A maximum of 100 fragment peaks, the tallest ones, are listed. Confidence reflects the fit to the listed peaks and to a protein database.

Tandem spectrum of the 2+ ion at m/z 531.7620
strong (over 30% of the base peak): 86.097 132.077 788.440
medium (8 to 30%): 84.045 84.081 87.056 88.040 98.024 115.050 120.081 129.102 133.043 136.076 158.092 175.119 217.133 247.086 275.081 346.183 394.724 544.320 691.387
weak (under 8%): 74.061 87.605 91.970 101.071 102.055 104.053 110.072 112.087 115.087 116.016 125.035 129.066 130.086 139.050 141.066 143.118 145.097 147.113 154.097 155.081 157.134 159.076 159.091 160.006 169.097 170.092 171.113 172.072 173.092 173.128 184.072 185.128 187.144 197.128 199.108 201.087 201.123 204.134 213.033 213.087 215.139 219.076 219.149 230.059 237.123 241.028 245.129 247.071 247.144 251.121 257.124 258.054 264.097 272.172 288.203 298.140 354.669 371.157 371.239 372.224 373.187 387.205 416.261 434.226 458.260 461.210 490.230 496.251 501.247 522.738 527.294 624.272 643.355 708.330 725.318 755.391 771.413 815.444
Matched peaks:
immonium Q-NH3 84.045
immonium L/I 86.097
a(1)+ 87.056
immonium Q 101.071
immonium R-NH3 112.087
immonium F 120.081
immonium C(cam) 133.043
y(1)-NH3+ 158.092
y(1)+ 175.119
a(2)+ 247.086
b(2)-NH3+ 258.054
b(2)+ 275.081
y(2)+ 288.203
int. PFQ 373.187
y(6)++ 394.724
y(3)+ 416.261
int. PFQQ 501.247
y(4)-NH3+ 527.294
y(4)+ 544.320
y(5)+ 691.387
y(6)-NH3+ 771.413
y(6)+ 788.440
Putative IDs:
1. NC(cam)PFQQLR (prob. 99%)
Theoretical neutral mass: 1061.5076 Da | Error: +1.7 ppm | Matched intensity: 42% | Backbone bonds with an ion: 6 of 7 | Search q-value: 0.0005 | Precursor neutral mass: 1061.509 Da | Residues the ladder does not order: N1-C2

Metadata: For digestion, trypsin was used. The measurements used Q Exactive as the mass spectrometer and HCD for fragmentation.